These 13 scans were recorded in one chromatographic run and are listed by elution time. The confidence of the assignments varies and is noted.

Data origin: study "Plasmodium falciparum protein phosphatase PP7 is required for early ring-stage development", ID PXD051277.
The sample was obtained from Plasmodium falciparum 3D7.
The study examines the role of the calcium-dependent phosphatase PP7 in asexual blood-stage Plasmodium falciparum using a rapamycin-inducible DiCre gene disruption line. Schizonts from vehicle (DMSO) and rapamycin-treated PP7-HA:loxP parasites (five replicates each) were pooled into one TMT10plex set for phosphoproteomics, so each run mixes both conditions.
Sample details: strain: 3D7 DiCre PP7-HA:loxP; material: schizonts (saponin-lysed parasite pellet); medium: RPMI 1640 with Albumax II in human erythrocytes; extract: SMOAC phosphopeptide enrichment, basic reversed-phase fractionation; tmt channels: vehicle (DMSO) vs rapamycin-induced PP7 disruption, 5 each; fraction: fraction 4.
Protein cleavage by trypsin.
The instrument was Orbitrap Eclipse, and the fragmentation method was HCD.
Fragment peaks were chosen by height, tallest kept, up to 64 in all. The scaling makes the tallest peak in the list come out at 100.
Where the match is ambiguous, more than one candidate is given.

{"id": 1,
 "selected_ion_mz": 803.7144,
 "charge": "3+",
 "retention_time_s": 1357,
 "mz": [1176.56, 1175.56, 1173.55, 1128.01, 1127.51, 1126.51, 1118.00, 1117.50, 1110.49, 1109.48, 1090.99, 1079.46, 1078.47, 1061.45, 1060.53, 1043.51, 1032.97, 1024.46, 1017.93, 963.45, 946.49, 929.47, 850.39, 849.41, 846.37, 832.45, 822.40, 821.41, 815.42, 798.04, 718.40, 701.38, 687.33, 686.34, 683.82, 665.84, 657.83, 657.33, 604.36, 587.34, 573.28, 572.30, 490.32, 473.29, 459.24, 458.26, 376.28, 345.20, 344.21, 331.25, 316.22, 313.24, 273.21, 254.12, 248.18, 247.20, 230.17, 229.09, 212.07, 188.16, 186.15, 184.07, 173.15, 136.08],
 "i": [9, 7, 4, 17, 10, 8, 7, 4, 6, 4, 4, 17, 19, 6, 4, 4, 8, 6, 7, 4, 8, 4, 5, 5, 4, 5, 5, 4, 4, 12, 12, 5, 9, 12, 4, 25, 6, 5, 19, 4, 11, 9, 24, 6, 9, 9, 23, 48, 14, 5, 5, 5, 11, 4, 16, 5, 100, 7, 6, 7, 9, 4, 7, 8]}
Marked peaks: y1 +K[+229.1629] (376.28) | y2 +N (490.32) | y3 +N (604.36) | y4 +N (718.40) | y5 +N (832.45) | y6 +N (946.49) | y7 +N (1060.53) | b1 +[+229.1629]-N (344.21) | b2 +N (458.26) | b3 +N (572.30) | b4 +N (686.34) | b5 +Y (849.41) | b6 +N (963.45) | b7 +D (1078.47) | b12(2+) (846.37) | y2-NH3 (473.29) | y3-NH3 (587.34) | y4-NH3 (701.38) | y5-NH3 (815.42) | y6-NH3 (929.47) | y7-NH3 (1043.51) | y9-NH3(2+) (657.83) | y15-H2O(2+) (1024.46) | b7-NH3 (1061.45) | a1 (316.22) | a5 (821.41) | parent-NH3(3+) (798.04) | Y immonium (136.08) | intact tag (230.17)
Peptide candidates:
- [+229.1629]-NNNNYNDNR[+0.9840]NNNNNNK[+229.1629] | 50%
- [+229.1629]-N[+0.9840]NNNYNDNRNNNNNNK[+229.1629] | 15%
- [+229.1629]-NNNNYNDN[+0.9840]RNNNNNNK[+229.1629] | 10%
- [+229.1629]-NNNNYN[+0.9840]DNRNNNNNNK[+229.1629] | 5%

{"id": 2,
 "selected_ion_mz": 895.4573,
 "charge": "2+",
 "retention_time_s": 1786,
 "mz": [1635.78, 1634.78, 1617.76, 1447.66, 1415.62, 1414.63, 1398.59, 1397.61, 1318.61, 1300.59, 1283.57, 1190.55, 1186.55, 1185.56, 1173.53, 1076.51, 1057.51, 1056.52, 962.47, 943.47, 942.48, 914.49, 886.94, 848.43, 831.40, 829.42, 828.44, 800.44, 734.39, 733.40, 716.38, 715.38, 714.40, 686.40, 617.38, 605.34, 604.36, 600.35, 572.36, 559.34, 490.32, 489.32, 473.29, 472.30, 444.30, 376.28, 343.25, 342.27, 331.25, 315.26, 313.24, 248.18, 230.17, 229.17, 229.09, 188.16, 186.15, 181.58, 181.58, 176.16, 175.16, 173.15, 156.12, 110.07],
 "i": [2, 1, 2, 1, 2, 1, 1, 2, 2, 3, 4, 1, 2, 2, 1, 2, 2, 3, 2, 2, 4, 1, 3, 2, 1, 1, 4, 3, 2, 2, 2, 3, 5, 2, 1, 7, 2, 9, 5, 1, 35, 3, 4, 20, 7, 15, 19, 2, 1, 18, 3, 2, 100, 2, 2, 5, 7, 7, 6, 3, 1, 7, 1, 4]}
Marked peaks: y1 +K[+229.1629] (376.28) | y2 +N (490.32) | y3 +N[+0.9840] (605.34) | y4 +E (734.39) | y5 +N (848.43) | y6 +N (962.47) | y7 +N (1076.51) | y8 +N (1190.55) | y9 +Q (1318.61) | y10 +E (1447.66) | b1 +[+229.1629]-I (343.25) | b2 +E (472.30) | b3 +Q (600.35) | b4 +N (714.40) | b5 +N (828.44) | b6 +N (942.48) | b7 +N (1056.52) | b8 +E (1185.56) | b9 +N[+0.9840] (1300.59) | b10 +N (1414.63) | y2-NH3 (473.29) | y4-H2O (716.38) | y5-NH3 (831.40) | y8-NH3 (1173.53) | b9-NH3 (1283.57) | b10-NH3 (1397.61) | a1 (315.26) | a2 (444.30) | a3 (572.36) | a4 (686.40) | a5 (800.44) | a6 (914.49) | parent-NH3(2+) (886.94) | internal NN (229.09) | intact tag (230.17)
Peptide candidates:
- [+229.1629]-IEQNNNNEN[+0.9840]NK[+229.1629] | 80%
- [+229.1629]-IEQNNNN[+0.9840]ENNK[+229.1629] | 15%

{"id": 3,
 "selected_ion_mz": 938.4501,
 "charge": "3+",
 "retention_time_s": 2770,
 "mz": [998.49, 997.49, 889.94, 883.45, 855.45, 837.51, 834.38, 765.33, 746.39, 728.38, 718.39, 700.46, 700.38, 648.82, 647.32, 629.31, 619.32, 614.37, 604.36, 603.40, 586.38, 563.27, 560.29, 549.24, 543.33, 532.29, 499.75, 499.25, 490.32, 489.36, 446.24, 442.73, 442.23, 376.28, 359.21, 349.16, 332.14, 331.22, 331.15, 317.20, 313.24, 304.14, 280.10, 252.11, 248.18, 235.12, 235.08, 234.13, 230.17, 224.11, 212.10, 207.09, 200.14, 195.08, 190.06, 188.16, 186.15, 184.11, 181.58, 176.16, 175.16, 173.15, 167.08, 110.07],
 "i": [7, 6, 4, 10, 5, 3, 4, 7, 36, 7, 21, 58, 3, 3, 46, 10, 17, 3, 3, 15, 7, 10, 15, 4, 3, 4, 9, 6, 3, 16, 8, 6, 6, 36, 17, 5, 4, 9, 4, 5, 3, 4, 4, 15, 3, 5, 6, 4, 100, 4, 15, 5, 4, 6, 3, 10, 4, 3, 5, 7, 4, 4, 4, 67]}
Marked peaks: y1 +K[+229.1629] (376.28) | y2 +L (489.36) | y3 +N (603.40) | y4 +P (700.46) | y5 +H (837.51) | b1 +[+229.1629]-E (359.21) | b2 +S (446.24) | b3 +N (560.29) | b4 +S (647.32) | b5 +V (746.39) | b6 +H (883.45) | b6(2+) (442.23) | b7 +N (997.49) | b7(2+) (499.25) | y3-NH3 (586.38) | b4-H2O (629.31) | b5-H2O (728.38) | a1 (331.22) | a3 (532.29) | a4 (619.32) | a5 (718.39) | a6 (855.45) | internal NP-CO (184.11) | internal NP (212.10) | internal HN-CO (224.11) | internal HP (235.12) | internal HN (252.11) | internal PNH (349.16) | H immonium (110.07) | intact tag (230.17) | b6(2+) M+1 (442.73) | b7(2+) M+1 (499.75) | b7 M+1 (998.49)
Peptide candidates:
- [+229.1629]-ESNSVHNIS[+79.9663]DEENPNHPNLK[+229.1629] at M+1 | 99%
Formula: C109[13C]8H185N32[15N]2O44P
Intensity explained: 81%
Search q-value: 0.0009
Order taken from the database: I8-N15

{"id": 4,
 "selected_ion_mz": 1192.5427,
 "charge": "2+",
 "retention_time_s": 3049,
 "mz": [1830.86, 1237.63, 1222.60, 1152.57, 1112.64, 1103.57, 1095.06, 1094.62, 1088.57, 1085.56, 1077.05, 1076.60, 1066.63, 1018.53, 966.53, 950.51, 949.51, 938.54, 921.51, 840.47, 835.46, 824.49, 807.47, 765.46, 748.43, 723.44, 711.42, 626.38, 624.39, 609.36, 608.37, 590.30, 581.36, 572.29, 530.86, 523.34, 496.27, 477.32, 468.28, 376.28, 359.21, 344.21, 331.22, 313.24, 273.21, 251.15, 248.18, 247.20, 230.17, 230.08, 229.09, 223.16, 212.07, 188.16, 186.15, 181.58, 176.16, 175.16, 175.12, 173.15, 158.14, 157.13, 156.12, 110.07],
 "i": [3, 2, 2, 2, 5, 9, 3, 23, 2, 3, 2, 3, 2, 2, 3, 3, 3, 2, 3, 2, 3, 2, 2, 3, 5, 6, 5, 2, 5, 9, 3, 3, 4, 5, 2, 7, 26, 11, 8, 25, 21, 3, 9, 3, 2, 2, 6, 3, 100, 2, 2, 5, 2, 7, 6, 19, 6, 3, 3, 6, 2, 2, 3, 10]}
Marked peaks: y1 +K[+229.1629] (376.28) | y2 +T (477.32) | y3 +F (624.39) | y4 +S (711.42) | y5 +E (840.47) | b1 +[+229.1629]-E (359.21) | b2 +H (496.27) | b3 +I (609.36) | b4 +R (765.46) | b6 +SN (966.53) | y8-H3PO4 (1152.57) | b4-NH3 (748.43) | b5-NH3 (835.46) | b6-NH3 (949.51) | a1 (331.22) | a2 (468.28) | a3 (581.36) | a6 (938.54) | H immonium (110.07) | intact tag (230.17) | b6-NH3 M+1 (950.51)
Peptide candidates:
- [+229.1629]-EHIRSNS[+79.9663]S[+79.9663]NEESFTK[+229.1629] at M+1 | 98%
Formula: C88[13C]8H155N25[15N]2O39P2
Intensity explained: 58%
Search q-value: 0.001
Order taken from the database: S5-N6, S7-E10

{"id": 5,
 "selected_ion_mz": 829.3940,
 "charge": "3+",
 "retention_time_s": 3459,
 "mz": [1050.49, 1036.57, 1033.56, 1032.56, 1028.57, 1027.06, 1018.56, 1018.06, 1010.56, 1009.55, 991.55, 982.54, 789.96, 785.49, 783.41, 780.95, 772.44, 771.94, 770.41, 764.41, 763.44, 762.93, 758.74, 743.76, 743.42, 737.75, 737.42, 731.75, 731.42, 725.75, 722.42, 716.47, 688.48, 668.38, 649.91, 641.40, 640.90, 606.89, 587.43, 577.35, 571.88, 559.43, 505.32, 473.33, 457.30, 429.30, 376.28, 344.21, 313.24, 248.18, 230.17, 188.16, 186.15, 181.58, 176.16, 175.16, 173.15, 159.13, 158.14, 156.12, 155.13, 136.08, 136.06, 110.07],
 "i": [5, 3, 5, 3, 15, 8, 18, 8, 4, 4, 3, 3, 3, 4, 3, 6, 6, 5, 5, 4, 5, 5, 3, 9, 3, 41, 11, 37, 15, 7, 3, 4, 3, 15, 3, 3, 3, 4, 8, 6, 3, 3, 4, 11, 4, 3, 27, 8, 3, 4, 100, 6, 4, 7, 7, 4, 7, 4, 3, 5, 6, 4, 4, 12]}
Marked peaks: no assignments
Peptide candidates: unassigned

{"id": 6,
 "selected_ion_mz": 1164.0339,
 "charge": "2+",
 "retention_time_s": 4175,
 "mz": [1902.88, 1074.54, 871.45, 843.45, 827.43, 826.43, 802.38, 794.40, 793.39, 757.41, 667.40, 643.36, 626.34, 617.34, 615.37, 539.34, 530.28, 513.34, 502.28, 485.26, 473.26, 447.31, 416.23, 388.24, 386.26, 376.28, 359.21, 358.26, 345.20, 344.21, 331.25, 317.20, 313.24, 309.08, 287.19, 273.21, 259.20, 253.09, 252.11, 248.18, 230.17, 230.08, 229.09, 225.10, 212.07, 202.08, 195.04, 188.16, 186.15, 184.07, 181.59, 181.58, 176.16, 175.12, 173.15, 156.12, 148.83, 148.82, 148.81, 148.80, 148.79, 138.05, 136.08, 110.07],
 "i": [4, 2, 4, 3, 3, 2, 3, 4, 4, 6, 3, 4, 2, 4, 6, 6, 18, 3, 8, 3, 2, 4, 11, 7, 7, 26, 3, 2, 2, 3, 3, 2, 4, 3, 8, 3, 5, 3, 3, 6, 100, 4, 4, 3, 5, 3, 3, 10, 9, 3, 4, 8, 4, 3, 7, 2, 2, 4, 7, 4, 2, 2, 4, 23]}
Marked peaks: y1 +K[+229.1629] (376.28) | y2 +Y (539.34) | y3 +Q (667.40) | y4 +C[+57.0215] (827.43) | b1 +[+229.1629]-G (287.19) | b2 +E (416.23) | b3 +N (530.28) | b4 +I (643.36) | b5 +N (757.41) | b6 +N (871.45) | y1-H2O (358.26) | b4-NH3 (626.34) | a1 (259.20) | a2 (388.24) | a3 (502.28) | a4 (615.37) | a6 (843.45) | Y immonium (136.08) | intact tag (230.17)
Peptide candidates:
- [+229.1629]-GENINNM[+15.9949]SNS[+79.9663]LC[+57.0215]QYK[+229.1629] at M+1 | 50%
- [+229.1629]-GENINNM[+15.9949]S[+79.9663]NSLC[+57.0215]QYK[+229.1629] at M+1 | 45%

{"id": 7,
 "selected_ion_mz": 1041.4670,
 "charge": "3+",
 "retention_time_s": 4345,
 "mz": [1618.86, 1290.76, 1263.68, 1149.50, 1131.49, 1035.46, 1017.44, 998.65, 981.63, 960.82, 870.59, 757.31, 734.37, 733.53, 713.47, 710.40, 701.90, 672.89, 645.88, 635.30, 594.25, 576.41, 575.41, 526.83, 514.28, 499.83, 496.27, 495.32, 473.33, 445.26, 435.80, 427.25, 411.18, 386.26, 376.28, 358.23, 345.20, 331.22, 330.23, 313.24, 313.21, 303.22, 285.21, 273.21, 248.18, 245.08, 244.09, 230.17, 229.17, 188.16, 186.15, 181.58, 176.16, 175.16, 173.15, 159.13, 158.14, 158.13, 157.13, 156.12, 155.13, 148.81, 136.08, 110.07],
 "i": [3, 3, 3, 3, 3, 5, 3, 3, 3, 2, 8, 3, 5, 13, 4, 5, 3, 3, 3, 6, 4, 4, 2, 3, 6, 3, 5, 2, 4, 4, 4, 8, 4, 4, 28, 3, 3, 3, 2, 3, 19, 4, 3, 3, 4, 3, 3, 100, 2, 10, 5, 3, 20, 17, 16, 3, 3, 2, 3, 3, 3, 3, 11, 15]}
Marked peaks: y1 +K[+229.1629] (376.28) | y2 +K[+229.1629] (733.53) | y3 +H (870.59) | y3(2+) (435.80) | y4 +Q (998.65) | y4(2+) (499.83) | y6 +YE (1290.76) | y6(2+) (645.88) | y7(2+) +E (710.40) | b1 +[+229.1629]-T[+79.9663] (411.18) | y4-NH3 (981.63) | b2-H3PO4 (427.25) | b3-H3PO4 (514.28) | b3-H2O (594.25) | b4-H3PO4 (757.31) | parent-NH3(3+) (1035.46) | H immonium (110.07) | Y immonium (136.08) | intact tag (230.17)
Peptide candidates:
- [+229.1629]-T[+79.9663]NSY[+79.9663]NEDNLM[+15.9949]DEYEQHK[+229.1629]K[+229.1629] at M+1 | 30%
- [+229.1629]-TNS[+79.9663]Y[+79.9663]NEDNLM[+15.9949]DEYEQHK[+229.1629]K[+229.1629] at M+1 | 25%
- [+229.1629]-T[+79.9663]NS[+79.9663]YNEDNLM[+15.9949]DEYEQHK[+229.1629]K[+229.1629] at M+1 | 20%
- [+229.1629]-T[+79.9663]NSYNEDNLM[+15.9949]DEY[+79.9663]EQHK[+229.1629]K[+229.1629] at M+1 | 15%

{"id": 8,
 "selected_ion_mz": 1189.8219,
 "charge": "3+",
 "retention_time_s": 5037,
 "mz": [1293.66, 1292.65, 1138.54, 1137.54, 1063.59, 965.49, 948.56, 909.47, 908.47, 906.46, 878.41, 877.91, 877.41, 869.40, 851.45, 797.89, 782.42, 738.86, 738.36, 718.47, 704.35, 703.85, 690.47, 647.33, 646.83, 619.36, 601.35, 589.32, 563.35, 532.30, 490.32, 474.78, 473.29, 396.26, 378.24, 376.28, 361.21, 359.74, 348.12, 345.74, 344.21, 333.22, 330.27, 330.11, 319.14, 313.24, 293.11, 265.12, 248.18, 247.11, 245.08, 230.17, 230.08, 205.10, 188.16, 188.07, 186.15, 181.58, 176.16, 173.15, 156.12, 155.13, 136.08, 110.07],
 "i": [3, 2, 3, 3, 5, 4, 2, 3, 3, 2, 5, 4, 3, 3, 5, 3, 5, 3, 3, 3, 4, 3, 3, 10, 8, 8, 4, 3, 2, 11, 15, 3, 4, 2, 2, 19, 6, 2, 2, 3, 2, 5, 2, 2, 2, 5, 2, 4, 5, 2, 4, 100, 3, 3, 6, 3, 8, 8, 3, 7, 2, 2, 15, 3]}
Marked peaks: y1 +K[+229.1629] (376.28) | y2 +N (490.32) | y3 +E (619.36) | y4 +Y (782.42) | b1 +[+229.1629]-M (361.21) | b2 +K[+229.1629] (718.47) | b2(2+) (359.74) | b4 +TE (948.56) | b4(2+) (474.78) | b5 +D (1063.59) | b5(2+) (532.30) | b6(2+) +N (589.32) | b7 +D (1292.65) | b7(2+) (646.83) | b8(2+) +N (703.85) | y2-NH3 (473.29) | y3-H2O (601.35) | y5-H3PO4 (851.45) | y6-H3PO4 (965.49) | b9-H3PO4(2+) (738.36) | b11-H3PO4(2+) (877.41) | a1 (333.22) | a2 (690.47) | Y immonium (136.08) | intact tag (230.17) | b7(2+) M+1 (647.33) | b8(2+) M+1 (704.35) | b9-H3PO4(2+) M+1 (738.86) | b11-H3PO4(2+) M+1 (877.91) | b11-H3PO4(2+) M+2 (878.41) | b7 M+1 (1293.66)
Peptide candidates:
- [+229.1629]-MK[+229.1629]TEDNDNS[+79.9663]YDEYEDDNS[+79.9663]YENK[+229.1629] at M+2 | 95%
Formula: C134[13C]12H218N31[15N]3O63P2S
Intensity explained: 71%
Order taken from the database: T3-E4, S9-S18

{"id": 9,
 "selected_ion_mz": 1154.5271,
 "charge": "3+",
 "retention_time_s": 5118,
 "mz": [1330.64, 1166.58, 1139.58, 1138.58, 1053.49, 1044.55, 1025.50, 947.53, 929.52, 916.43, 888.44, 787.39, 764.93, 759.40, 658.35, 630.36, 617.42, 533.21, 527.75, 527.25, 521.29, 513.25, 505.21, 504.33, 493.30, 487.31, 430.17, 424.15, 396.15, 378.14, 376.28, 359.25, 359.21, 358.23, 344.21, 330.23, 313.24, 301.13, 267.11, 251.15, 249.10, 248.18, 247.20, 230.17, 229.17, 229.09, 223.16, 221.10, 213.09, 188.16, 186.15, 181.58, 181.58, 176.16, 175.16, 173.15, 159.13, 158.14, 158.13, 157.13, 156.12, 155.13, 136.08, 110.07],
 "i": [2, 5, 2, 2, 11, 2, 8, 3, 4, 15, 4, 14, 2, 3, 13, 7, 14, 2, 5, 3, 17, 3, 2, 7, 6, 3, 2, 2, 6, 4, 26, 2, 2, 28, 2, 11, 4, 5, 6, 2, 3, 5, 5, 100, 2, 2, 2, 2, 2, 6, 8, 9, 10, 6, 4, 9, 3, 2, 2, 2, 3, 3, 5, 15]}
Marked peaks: y1 +K[+229.1629] (376.28) | y2 +Q (504.33) | y3 +L (617.42) | b1 +[+229.1629]-Q (358.23) | b2 +Y (521.29) | b3 +H (658.35) | b4 +E (787.39) | b5 +E (916.43) | b6 +H (1053.49) | b6(2+) (527.25) | b7 +I (1166.58) | y1-NH3 (359.25) | y2-NH3 (487.31) | y6-H3PO4 (929.52) | y7-H3PO4 (1044.55) | a1 (330.23) | a2 (493.30) | a3 (630.36) | a4 (759.40) | a5 (888.44) | a6 (1025.50) | a7 (1138.58) | internal HI-CO (223.16) | internal HE-H2O (249.10) | internal HI (251.15) | internal HE (267.11) | internal YH (301.13) | internal HEE-H2O (378.14) | internal HEE (396.15) | internal YHE (430.17) | internal HEEH (533.21) | H immonium (110.07) | Y immonium (136.08) | intact tag (230.17) | a7 M+1 (1139.58)
Peptide candidates:
- [+229.1629]-QYHEEHIYES[+79.9663]LGS[+79.9663]K[+229.1629]DS[+79.9663]QDLQK[+229.1629] | 45%
- [+229.1629]-QYHEEHIY[+79.9663]ESLGS[+79.9663]K[+229.1629]DS[+79.9663]QDLQK[+229.1629] | 20%
- [+229.1629]-QYHEEHIY[+79.9663]ES[+79.9663]LGSK[+229.1629]DS[+79.9663]QDLQK[+229.1629] | 20%
- [+229.1629]-QYHEEHIY[+79.9663]ES[+79.9663]LGS[+79.9663]K[+229.1629]DSQDLQK[+229.1629] | 10%

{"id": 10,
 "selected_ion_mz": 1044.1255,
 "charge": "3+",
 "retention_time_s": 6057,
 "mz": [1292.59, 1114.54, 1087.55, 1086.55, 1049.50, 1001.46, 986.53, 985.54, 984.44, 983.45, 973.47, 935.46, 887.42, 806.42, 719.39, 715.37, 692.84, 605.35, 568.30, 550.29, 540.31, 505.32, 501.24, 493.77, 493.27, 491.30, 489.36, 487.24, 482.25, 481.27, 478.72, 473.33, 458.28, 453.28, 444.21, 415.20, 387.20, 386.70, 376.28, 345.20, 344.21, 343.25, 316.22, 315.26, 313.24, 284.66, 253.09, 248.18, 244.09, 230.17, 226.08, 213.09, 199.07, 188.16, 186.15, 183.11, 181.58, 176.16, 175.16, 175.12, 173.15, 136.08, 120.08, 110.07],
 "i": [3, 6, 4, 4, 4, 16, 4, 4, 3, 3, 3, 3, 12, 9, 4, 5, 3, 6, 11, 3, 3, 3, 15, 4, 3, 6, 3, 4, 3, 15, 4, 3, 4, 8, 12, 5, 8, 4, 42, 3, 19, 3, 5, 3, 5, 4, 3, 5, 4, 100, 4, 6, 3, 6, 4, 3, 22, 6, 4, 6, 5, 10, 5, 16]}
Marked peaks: y1 +K[+229.1629] (376.28) | y2 +D (491.30) | y3 +N (605.35) | y4 +N (719.39) | y5 +S (806.42) | y6 +E (935.46) | y7 +N (1049.50) | y9 +NE (1292.59) | b1 +[+229.1629]-N (344.21) | b2 +H (481.27) | b3 +S (568.30) | b3(2+) (284.66) | b4 +F (715.37) | b5(2+) +G (386.70) | b6 +D (887.42) | b6(2+) (444.21) | b7 +N (1001.46) | b7(2+) (501.24) | b8 +I (1114.54) | b3-H2O (550.29) | b7-H2O (983.45) | b7-NH3 (984.44) | a1 (316.22) | a2 (453.28) | a3 (540.31) | a7 (973.47) | a8 (1086.55) | internal NE-H2O (226.08) | internal NE (244.09) | H immonium (110.07) | F immonium (120.08) | Y immonium (136.08) | intact tag (230.17) | b5(2+) M+1 (387.20) | a8 M+1 (1087.55)
Peptide candidates:
- [+229.1629]-NHSFGDNIIS[+79.9663]YS[+79.9663]LNENESNNDK[+229.1629] at M+1 | 35%
- [+229.1629]-NHSFGDNIISY[+79.9663]S[+79.9663]LNENESNNDK[+229.1629] at M+1 | 30%
- [+229.1629]-NHSFGDNIIS[+79.9663]Y[+79.9663]SLNENESNNDK[+229.1629] at M+1 | 30%

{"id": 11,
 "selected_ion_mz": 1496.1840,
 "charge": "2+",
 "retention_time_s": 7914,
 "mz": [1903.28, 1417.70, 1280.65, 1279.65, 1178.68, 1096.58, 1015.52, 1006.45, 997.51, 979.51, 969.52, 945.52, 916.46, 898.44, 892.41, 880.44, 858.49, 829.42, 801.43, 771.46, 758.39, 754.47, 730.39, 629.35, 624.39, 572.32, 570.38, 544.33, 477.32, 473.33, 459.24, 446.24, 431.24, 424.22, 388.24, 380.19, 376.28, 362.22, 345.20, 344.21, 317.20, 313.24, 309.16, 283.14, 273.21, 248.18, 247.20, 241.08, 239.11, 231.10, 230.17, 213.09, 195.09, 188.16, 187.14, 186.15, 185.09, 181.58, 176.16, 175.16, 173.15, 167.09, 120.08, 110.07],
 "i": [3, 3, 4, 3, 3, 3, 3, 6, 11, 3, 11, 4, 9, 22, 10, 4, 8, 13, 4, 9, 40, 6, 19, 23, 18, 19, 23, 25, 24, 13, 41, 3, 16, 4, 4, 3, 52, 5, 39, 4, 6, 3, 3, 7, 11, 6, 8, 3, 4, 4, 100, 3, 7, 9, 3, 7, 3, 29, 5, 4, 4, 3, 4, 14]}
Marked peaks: y1 +K[+229.1629] (376.28) | y2 +T (477.32) | y3 +F (624.39) | y4 +F (771.46) | y5 +S (858.49) | b1 +[+229.1629]-D (345.20) | b2 +N (459.24) | b3 +L (572.32) | b4 +G (629.35) | b5 +E (758.39) | b6 +A (829.42) | b7 +S (916.46) | b8 +V (1015.52) | b7-H2O (898.44) | b8-H2O (997.51) | b9-H2O (1096.58) | a1 (317.20) | a2 (431.24) | a3 (544.33) | a5 (730.39) | a6 (801.43) | F immonium (120.08) | intact tag (230.17)
Peptide candidates:
- [+229.1629]-DNLGEASVVS[+79.9663]NVNENNS[+79.9663]SFFTK[+229.1629] at M+1 | 75%
- [+229.1629]-DNLGEAS[+79.9663]VVS[+79.9663]NVNENNSSFFTK[+229.1629] at M+1 | 15%

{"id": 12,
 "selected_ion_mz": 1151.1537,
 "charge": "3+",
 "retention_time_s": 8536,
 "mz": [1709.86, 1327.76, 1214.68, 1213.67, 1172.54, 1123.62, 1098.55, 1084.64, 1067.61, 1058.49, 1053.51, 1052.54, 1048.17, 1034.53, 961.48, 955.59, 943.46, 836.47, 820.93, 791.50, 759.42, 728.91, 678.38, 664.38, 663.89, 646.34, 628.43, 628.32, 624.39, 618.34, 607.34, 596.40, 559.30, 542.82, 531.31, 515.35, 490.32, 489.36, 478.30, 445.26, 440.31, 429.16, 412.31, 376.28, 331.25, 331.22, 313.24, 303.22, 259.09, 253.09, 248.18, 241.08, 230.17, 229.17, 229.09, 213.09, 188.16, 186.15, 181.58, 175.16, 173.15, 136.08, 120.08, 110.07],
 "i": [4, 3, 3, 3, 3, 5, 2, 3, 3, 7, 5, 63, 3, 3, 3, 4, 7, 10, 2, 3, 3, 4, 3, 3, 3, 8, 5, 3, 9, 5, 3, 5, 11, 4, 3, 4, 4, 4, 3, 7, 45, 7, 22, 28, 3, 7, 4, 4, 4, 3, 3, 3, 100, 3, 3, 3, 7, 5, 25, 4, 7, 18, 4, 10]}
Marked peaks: y1 +K[+229.1629] (376.28) | y5 (955.59) | y5(2+) (478.30) | y6 +E (1084.64) | y6(2+) (542.82) | y7 +E (1213.67) | y7(2+) (607.34) | y8(2+) +L (663.89) | b1 +[+229.1629]-T (331.22) | b2 +N (445.26) | b3 +N (559.30) | b4 +S (646.34) | b5 +L (759.42) | y2-NH3 (515.35) | y3-NH3 (628.43) | y4-NH3 (791.50) | y6-NH3 (1067.61) | b4-H2O (628.32) | b7-H3PO4 (943.46) | b8-H3PO4 (1058.49) | b9-H3PO4 (1172.54) | a1 (303.22) | a3 (531.31) | a4 (618.34) | F immonium (120.08) | Y immonium (136.08) | intact tag (230.17) | y8(2+) M+1 (664.38) | y7 M+1 (1214.68)
Peptide candidates:
- [+229.1629]-TNNSLS[+79.9663]DDNNY[+79.9663]SS[+79.9663]DELEEFYLRK[+229.1629] | 30%
- [+229.1629]-TNNSLS[+79.9663]DDNNYS[+79.9663]S[+79.9663]DELEEFYLRK[+229.1629] | 30%
- [+229.1629]-TNNSLS[+79.9663]DDNNY[+79.9663]S[+79.9663]SDELEEFYLRK[+229.1629] | 30%
- [+229.1629]-TNNSLSDDNNY[+79.9663]S[+79.9663]S[+79.9663]DELEEFYLRK[+229.1629] | 5%

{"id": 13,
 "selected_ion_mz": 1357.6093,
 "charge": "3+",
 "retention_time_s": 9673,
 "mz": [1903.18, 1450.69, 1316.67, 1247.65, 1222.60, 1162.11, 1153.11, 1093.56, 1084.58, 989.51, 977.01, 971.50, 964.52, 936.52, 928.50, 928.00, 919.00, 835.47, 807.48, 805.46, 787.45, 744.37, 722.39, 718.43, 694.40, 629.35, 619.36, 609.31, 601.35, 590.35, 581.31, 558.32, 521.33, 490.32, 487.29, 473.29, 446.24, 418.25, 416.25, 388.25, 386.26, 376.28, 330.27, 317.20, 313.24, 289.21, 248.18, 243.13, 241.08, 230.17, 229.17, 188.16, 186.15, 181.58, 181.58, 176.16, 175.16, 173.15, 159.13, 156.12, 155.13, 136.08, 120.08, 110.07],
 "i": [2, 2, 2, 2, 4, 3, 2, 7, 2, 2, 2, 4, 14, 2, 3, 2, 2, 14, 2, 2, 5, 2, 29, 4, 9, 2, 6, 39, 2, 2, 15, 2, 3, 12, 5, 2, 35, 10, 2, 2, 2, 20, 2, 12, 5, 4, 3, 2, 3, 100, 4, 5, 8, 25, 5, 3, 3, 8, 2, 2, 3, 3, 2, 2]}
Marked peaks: y1 +K[+229.1629] (376.28) | y2 +N (490.32) | y3 +E (619.36) | y4 +V (718.43) | y5 +S (805.46) | b1 +[+229.1629]-S (317.20) | b2 +E (446.24) | b3 +Y (609.31) | b4 +I (722.39) | b5 +L (835.47) | b6 +E (964.52) | b7 +E (1093.56) | b8 +E (1222.60) | b10 +NN (1450.69) | y2-NH3 (473.29) | y3-H2O (601.35) | y5-H2O (787.45) | y7-H3PO4 (989.51) | a1 (289.21) | a2 (418.25) | a3 (581.31) | a4 (694.40) | a5 (807.48) | a6 (936.52) | internal LE (243.13) | internal YK[+229.1629] (521.33) | F immonium (120.08) | Y immonium (136.08) | intact tag (230.17)
Peptide candidates:
- [+229.1629]-SEYILEEENNVFEDYK[+229.1629]S[+79.9663]Y[+79.9663]IS[+79.9663]DSVENK[+229.1629] | 30%
- [+229.1629]-SEYILEEENNVFEDY[+79.9663]K[+229.1629]S[+79.9663]YIS[+79.9663]DSVENK[+229.1629] | 25%
- [+229.1629]-SEYILEEENNVFEDY[+79.9663]K[+229.1629]SY[+79.9663]IS[+79.9663]DSVENK[+229.1629] | 15%
- [+229.1629]-SEYILEEENNVFEDYK[+229.1629]S[+79.9663]Y[+79.9663]ISDS[+79.9663]VENK[+229.1629] | 10%